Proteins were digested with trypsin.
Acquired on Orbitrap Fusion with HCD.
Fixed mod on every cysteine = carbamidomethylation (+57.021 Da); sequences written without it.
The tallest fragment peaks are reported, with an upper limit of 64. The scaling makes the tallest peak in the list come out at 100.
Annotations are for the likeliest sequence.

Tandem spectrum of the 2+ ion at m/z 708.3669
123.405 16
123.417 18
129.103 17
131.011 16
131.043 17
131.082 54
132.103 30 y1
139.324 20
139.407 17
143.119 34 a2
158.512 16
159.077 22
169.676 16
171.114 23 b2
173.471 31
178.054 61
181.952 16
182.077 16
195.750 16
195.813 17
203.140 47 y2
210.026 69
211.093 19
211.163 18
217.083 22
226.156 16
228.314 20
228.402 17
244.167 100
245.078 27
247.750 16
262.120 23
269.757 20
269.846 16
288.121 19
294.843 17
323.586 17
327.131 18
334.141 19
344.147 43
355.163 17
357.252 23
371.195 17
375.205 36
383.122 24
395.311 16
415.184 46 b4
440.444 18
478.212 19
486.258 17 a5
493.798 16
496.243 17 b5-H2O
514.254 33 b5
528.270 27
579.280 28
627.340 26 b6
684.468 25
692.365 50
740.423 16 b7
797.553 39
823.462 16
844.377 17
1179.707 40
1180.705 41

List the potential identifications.
AVDEVLLEQSEAL
Reliability: 99%

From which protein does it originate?
DUF4325 domain-containing protein (KsCSTR_08970, Q1PZ54, Kuenenia stuttgartiensis), residues 103 to 115.